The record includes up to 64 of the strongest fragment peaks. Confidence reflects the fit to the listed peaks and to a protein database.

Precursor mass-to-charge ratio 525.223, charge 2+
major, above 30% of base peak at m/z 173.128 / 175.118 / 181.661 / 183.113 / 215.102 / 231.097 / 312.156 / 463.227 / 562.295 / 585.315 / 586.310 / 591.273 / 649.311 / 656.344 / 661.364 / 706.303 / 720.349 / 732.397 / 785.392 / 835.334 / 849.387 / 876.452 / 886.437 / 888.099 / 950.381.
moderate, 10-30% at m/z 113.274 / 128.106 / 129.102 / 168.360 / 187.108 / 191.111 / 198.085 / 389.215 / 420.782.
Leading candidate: VDEDSDVDR
Assignment confidence: near certain, 99%
Modified residues: none
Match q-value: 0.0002
Observed mass: 1048.431 Da
Stretches of unproven order: S5-D6, V7-D8
Fragment ions:
175.118  y1
187.108  a2
215.102  b2
389.215  y3
591.273  y5
706.303  y6
835.334  y7
950.381  y8

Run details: Biological source: Mycobacterium tuberculosis H37Rv. Protease used: trypsin. MS instrument: Orbitrap Eclipse.